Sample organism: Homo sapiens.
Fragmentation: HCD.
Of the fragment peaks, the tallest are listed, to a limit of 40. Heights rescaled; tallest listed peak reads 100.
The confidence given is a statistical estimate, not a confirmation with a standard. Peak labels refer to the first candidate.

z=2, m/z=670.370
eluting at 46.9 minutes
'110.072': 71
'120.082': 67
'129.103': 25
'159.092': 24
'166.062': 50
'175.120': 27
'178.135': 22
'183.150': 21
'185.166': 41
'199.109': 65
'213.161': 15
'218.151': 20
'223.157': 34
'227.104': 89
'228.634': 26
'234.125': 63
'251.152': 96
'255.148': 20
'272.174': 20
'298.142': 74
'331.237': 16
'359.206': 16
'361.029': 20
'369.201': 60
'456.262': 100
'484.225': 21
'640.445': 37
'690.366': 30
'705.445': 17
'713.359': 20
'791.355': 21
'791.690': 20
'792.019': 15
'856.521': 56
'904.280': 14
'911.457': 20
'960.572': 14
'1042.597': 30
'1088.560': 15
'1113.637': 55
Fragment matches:
  218.15 y2+
  331.24 y3+
  640.45 y6+
  856.52 y8+
  1042.60 y9+
  1113.64 y10+
  227.10 b2+
  298.14 b3+
  484.23 b4+
  129.10 y1-H2O+
  199.11 a2+
  159.09 immonium W
Suggested sequence: PEAWSEPVLLAK
Confidence: 99%
Runners-up: n/a
PTMs: none
Elemental formula: C63H98N14O18
Matched intensity: 35%
Protein: Sialidase-2 (NEU2, Q9Y3R4)